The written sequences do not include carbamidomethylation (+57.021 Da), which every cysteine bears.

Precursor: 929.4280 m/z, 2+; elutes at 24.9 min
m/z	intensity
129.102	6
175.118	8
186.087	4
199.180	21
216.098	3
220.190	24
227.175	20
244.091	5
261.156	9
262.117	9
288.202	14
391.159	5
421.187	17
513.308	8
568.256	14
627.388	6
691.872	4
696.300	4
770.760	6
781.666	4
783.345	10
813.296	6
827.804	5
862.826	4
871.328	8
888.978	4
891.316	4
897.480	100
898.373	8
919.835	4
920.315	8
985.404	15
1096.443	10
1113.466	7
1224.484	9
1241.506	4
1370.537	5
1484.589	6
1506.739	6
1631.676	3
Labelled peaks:
ion	m/z
y2 +NK	261.16
y3 +C	421.19
y4 +F	568.26
y6 +SQ	783.35
y7 +D	898.37
y8 +S	985.40
y9 +Q	1113.47
y13	1631.68
b2 +IL	227.18
y1-H2O	129.10
y9-NH3	1096.44
y10-NH3	1224.48
a2	199.18
internal FNE	391.16
Peptide matches:
- ILFNEQQSDSQFCNK - confident, 99%
Modifications: only the fixed ones | Formula: C79H120N22O28S | Monoisotopic mass: 1856.8363 Da | Explained intensity: 37% | Bond coverage: 8 of 14 | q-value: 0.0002 | From protein: Bromodomain protein, putative (PF3D7_1475600, Q8IK82) | Residues: 559-573 | Protein's organism: Plasmodium falciparum | Observed mass: 1856.841 Da | Order not shown by the fragments: F3-Q6, S10-Q11, N14-K15

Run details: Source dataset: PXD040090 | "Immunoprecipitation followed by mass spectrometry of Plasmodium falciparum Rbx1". Organism: Plasmodium falciparum 3D7. Interaction partners of the Plasmodium falciparum RING-box protein Rbx1 were identified by Myc-Trap immunoprecipitation from parasites episomally expressing myc-tagged PfRbx1. Wild type D10 parasites processed the same way served as the control, with three experiments each. Recorded for this sample: genotype: episomal PfRbx1-myc expression; treatment: Myc-Trap immunoprecipitation; extract: anti-Myc immunoprecipitate eluate. Digestion: trypsin. Instrument: Q Exactive HF; fragmentation: HCD.